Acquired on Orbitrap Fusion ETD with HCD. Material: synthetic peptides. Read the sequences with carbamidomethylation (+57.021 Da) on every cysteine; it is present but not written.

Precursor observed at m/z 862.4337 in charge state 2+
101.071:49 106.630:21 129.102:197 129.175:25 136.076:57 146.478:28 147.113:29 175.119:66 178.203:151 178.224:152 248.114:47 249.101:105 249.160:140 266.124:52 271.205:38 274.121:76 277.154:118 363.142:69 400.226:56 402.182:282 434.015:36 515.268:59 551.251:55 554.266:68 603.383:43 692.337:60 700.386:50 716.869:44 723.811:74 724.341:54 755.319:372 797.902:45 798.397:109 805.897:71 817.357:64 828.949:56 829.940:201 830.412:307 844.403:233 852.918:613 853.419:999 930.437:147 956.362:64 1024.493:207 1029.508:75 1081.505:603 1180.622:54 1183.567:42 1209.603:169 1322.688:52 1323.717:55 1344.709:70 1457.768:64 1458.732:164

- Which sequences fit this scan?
  LCQLKGPTCQYSLR
Probability: 0.99

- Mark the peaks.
  101.071 Q immonium
136.076 Y immonium
175.119 y1
274.121 b2
402.182 b3
515.268 b4
700.386 b6
716.869 y12-H2O++
805.897 y13++
853.419 precursor-H2O++
1024.493 y8
1081.505 y9
1209.603 y10
1322.688 y11

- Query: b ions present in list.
  b2, b3, b4 and b6.